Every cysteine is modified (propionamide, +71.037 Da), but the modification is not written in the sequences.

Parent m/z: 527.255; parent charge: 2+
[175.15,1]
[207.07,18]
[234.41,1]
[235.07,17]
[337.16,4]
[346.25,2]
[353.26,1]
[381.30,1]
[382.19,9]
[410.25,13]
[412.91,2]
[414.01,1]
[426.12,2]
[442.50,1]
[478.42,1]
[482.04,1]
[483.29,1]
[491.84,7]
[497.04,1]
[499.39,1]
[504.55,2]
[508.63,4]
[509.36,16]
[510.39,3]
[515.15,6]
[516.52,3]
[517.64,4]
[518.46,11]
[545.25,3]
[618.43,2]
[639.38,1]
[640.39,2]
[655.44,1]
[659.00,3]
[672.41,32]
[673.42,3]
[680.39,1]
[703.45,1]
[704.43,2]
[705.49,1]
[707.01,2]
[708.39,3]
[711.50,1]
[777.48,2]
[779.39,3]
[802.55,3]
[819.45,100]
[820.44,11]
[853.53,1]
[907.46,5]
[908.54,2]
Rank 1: AYFYYAQK
Certainty: 99%
Modifications: none
Monoisotopic mass: 1052.4967 Da
Share of listed intensity explained: 82%
Order not shown by the fragments: none
Ion assignments: 346.25 y3, 509.36 y4, 672.41 y5, 819.45 y6, 410.25 y6++, 491.84 y7++, 235.07 b2, 382.19 b3, 545.25 b4, 708.39 b5, 779.39 b6, 907.46 b7, 802.55 y6-NH3, 207.07 a2, 518.46 prec-H2O++, 510.39 y4 13C, 673.42 y5 13C, 820.44 y6 13C, 908.54 b7 13C

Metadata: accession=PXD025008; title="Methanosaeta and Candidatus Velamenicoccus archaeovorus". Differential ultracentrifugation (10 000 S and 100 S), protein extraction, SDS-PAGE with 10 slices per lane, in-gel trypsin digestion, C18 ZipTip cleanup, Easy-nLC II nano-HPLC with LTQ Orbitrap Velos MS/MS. Experimental condition: run type: fraction series; organism: Methanosaeta and Candidatus Velamenicoccus archaeovorus (enrichment culture); material: cells; medium: methanogenic medium with limonene as carbon source; extract: 10 000 S pellet (10kS cells); fraction: gel slice 02. Proteins were cut into peptides with trypsin. The spectra come from LTQ Orbitrap Velos, and fragmentation was by CID. Fragment masses are of low resolution, good to about 0.5 m/z.